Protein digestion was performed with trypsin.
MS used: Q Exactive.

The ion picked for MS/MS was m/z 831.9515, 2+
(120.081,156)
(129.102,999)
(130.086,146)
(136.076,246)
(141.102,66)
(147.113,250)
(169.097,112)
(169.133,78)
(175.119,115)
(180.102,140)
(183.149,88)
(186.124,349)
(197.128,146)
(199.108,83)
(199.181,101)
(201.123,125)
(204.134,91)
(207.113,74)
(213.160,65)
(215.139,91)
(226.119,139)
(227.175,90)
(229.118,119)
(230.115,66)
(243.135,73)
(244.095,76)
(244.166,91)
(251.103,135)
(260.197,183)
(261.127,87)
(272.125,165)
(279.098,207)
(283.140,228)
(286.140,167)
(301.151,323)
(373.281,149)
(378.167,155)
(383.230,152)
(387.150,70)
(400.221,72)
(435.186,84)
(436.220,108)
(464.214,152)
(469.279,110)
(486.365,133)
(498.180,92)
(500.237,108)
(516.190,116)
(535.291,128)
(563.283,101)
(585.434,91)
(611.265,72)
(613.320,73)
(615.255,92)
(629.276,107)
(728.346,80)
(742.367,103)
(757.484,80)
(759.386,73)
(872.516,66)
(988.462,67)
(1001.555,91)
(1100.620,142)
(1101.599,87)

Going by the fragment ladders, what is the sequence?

In neutral form, the 2+ precursor at m/z 831.9515 has a mass of 1661.888 Da.

y series | from C-terminus | start H2O + H+ (19.018):
y1 147.113: +128.095 = K
y2 260.197: +113.084 = L/I
y3 373.281: +113.084 = L/I
y4 486.365: +113.084 = L/I
y5 585.434: +99.069 = V
y7 757.484: +172.050 = tentatively D + G, order unknown
y8 872.516: +115.032 = D
y9 1001.555: +129.039 = E
y10 1100.620: +99.065 = V
From the last y ion to the whole peptide (MH+): 562.28 = a gap, left open

The b ions, taken from the N-terminus, build up from a proton (1.007):
b2 186.124: +185.117 = tentatively G + K, order unknown
b3 301.151: +115.027 = D
b4 464.214: +163.063 = Y
b5 563.283: +99.069 = V

What the steps support is <gap 185.117>DYVVED<gap 172.050>VLLLK; they leave the rest open. Mass does not tell L from I, so L stands for either.

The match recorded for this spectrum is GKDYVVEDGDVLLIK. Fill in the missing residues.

185.117 = GK (calculated 185.116)
172.050 = GD (calculated 172.048)
Peptide mass: 1661.888 Da (calculated).

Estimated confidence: confident, 99%
Peaks accounted for: y1 at 147.113, y2 at 260.197, y3 at 373.281, y4 at 486.365, y5 at 585.434, y7 at 757.484, y8 at 872.516, y9 at 1001.555, y10 at 1100.620, b2 at 186.124, b3 at 301.151, b4 at 464.214, b5 at 563.283, y1-H2O at 129.102, y1-NH3 at 130.086, b2-NH3 at 169.097, b3-H2O at 283.140, a4 at 436.220, a5 at 535.291, GDV internal at 272.125, DYV internal at 378.167, DGDV internal at 387.150, imm(Y) at 136.076